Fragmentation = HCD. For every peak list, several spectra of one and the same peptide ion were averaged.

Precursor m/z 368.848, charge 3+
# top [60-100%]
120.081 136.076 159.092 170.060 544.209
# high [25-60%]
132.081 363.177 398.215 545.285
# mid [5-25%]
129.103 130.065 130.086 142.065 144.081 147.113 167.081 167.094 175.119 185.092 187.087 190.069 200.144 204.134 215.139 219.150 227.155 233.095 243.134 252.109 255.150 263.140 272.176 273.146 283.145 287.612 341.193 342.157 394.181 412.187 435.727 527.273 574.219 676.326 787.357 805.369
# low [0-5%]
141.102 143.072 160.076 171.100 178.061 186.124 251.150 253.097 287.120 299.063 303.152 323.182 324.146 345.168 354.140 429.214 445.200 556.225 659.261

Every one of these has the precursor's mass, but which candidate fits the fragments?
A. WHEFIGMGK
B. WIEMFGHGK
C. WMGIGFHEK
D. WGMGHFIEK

Candidate B.

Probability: 0.99
Marked peaks: [(120.081, "Imm-F"), (159.092, "Imm-W"), (398.215, "y4"), (363.177, "p-NH3^3+"), (545.285, "y5"), (272.176, "a2"), (341.193, "y3"), (204.134, "y2"), (129.103, "y1-H2O"), (676.326, "y6"), (394.181, "y7-H2O^2+"), (342.157, "FGH internal"), (805.369, "y7"), (787.357, "y7-H2O"), (130.086, "y1-NH3"), (147.113, "y1"), (273.146, "y5^2+"), (252.109, "GHG internal"), (186.124, "y2-H2O"), (429.214, "b3"), (171.100, "y3^2+"), (323.182, "y3-H2O")]